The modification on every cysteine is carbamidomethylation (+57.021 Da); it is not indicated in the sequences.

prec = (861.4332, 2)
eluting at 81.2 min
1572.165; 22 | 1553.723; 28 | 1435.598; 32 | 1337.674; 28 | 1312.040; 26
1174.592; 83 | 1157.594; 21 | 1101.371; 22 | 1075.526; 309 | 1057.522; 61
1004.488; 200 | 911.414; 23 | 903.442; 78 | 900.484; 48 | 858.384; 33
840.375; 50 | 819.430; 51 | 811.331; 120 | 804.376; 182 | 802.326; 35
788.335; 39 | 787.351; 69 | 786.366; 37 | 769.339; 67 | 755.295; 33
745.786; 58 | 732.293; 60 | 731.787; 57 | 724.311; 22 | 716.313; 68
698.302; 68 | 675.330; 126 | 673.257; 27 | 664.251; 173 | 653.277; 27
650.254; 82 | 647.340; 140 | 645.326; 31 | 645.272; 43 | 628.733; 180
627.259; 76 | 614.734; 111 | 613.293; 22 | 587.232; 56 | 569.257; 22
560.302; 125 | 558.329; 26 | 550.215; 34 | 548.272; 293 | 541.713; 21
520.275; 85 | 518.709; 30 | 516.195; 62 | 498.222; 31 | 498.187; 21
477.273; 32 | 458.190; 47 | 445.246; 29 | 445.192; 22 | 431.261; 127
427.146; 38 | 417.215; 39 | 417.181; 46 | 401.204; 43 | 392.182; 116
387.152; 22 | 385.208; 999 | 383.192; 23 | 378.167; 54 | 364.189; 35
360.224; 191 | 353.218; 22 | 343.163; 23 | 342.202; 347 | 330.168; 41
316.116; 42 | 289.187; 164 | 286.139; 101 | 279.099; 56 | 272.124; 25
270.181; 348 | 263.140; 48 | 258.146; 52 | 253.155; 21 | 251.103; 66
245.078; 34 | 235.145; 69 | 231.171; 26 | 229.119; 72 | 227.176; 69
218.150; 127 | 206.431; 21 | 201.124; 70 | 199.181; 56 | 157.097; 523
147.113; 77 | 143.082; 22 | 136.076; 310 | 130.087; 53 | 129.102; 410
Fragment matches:
y1	147.113
y2	218.150
y3	289.187
y4	360.224
y5	431.261
y6	560.302
y7	675.330
y8	804.376
y9	903.442
y10	1004.488
y11	1075.526
y12	1174.592
b1	157.097
b2	270.181
b3	385.208
b4	548.272
b5	647.340
b7	819.430
y1-NH3	130.087
y2-NH3	201.124
y8-H2O	786.366
y8-NH3	787.351
y11-H2O	1057.522
b8-H2O	900.484
a1	129.102
a4	520.275
internal-AA	143.082
internal-LD	229.119
internal-YV-CO	235.145
internal-ED	245.078
internal-DY-CO	251.103
internal-YV	263.140
internal-EAA	272.124
internal-DY	279.099
internal-DEA	316.116
internal-TVE	330.168
internal-EAAA	343.163
internal-DYV	378.167
internal-DEAA	387.152
internal-LDY	392.182
internal-ATVE	401.204
internal-TVED	445.192
immonium Y	136.076
Peptide call: [Carbamyl]-LLDYVATVEDEAAAAK
How sure: 0.99
Mods: carbamylation on the N-terminus
Molecular formula: C75H120N18O28
Mass error: -0.1 ppm
Cleavages seen: 15 of 15
Protein's organism: Homo sapiens
Precursor neutral mass: 1720.852 Da
Residues whose order the peaks leave open: none

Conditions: The analysed material came from Homo sapiens. Sample conditions: clinical group: histologically normal; time: adult; material: CD4+ T cells; extract: basic reversed-phase peptide fractionation; method: basic reversed-phase fractionation, LTQ Orbitrap Elite; fraction: 07. Peptides were produced with trypsin as the protease. The fragments were produced by HCD.